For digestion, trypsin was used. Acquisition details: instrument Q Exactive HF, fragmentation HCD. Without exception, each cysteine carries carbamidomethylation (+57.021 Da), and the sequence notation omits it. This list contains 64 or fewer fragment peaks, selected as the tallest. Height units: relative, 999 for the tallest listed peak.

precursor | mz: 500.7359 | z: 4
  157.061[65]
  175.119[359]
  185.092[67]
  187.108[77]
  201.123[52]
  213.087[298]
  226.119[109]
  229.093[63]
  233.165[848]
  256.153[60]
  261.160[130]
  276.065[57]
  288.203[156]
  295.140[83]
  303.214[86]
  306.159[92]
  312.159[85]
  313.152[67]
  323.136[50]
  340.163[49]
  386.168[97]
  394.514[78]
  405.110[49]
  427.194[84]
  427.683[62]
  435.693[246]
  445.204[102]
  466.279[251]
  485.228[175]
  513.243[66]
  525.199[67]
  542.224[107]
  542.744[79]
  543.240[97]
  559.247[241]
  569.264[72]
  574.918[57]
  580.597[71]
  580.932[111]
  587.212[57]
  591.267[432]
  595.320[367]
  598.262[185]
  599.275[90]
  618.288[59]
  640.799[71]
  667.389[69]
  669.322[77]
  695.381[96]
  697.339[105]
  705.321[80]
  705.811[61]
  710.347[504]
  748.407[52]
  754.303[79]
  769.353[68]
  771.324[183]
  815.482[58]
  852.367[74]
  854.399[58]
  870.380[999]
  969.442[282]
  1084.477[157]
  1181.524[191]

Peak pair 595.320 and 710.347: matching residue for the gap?
With a residue mass of 115.027, aspartate (D) matches the gap of 115.027.

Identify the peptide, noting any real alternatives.
FLSDKNNPDVCDEYKR (confidence 99%)

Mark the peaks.
175.119 y1+; 185.092 internal PD-CO; 201.123 internal LS; 213.087 internal PD; 229.093 internal NN; 233.165 a2+; 261.160 b2+; 276.065 internal CD; 303.214 y2+; 312.159 internal PDV; 394.514 y9+++; 405.110 internal CDE; 435.693 y6++; 445.204 b4-H2O+; 466.279 y3+; 485.228 y7++; 513.243 y12+++; 542.744 y8++; 580.597 y14+++; 580.932 y14+++ M+1; 587.212 internal PDVCD; 591.267 y9++; 595.320 y4+; 618.288 y15+++; 710.347 y5+; 769.353 y12++; 852.367 y6-H2O+; 870.380 y6+; 969.442 y7+; 1084.477 y8+; 1181.524 y9+

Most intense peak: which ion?
Peak at m/z 870.380, assigned y6+: the last 6 residues (CDEYKR), charge 1+.

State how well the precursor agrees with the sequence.
The error is +2.0 ppm, given a calculated m/z of 500.7349.

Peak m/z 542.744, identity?
m/z 542.744, ion y8++, the last 8 residues (DVCDEYKR), charge 2+.